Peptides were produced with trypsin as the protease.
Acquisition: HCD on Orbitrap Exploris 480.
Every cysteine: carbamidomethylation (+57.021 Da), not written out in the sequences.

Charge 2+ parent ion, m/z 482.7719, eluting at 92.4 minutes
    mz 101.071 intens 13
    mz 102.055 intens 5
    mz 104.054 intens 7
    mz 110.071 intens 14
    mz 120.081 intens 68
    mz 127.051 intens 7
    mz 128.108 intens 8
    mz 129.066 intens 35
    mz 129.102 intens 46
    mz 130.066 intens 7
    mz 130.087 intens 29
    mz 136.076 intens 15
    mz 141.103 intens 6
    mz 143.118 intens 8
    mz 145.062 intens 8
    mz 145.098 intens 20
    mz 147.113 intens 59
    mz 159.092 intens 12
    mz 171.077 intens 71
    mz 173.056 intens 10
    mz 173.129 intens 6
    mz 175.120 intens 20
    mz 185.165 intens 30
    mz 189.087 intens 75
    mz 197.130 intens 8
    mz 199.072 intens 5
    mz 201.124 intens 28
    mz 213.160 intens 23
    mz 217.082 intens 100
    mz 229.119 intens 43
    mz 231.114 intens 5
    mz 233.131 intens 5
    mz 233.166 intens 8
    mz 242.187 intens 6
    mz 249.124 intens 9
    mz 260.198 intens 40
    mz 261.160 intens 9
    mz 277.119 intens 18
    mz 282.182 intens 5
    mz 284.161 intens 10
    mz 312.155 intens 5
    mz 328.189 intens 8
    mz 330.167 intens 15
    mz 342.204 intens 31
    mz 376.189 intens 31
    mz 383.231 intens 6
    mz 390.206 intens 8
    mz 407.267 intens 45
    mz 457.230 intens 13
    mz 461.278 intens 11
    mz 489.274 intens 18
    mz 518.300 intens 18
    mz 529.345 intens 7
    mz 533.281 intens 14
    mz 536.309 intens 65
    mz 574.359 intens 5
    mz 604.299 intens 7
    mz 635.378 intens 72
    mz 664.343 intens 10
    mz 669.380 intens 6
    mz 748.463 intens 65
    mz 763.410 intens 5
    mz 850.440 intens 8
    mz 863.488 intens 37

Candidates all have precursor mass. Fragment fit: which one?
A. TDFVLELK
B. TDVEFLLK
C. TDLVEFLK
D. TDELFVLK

It's C: TDLVEFLK. How many b and y ions match? 5 for A, 5 for B, 9 for C and 5 for D.

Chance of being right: 0.99
Peak annotations: 147.113 is y1 | 260.198 is y2 | 407.267 is y3 | 536.309 is y4 | 635.378 is y5 | 748.463 is y6 | 863.488 is y7 | 217.082 is b2 | 330.167 is b3 | 129.102 is y1-18 | 130.087 is y1-17 | 242.187 is y2-18 | 518.300 is y4-18 | 199.072 is b2-18 | 312.155 is b3-18 | 189.087 is a2 | 185.165 is internal LV-28 | 201.124 is internal DL-28 | 213.160 is internal LV | 229.119 is internal DL | 233.166 is internal FL-28 | 249.124 is internal EF-28 | 261.160 is internal FL | 277.119 is internal EF | 328.189 is internal DLV | 342.204 is internal LVE | 376.189 is internal VEF | 390.206 is internal EFL | 457.230 is internal DLVE | 489.274 is internal LVEF | 102.055 is Imm-E | 120.081 is Imm-F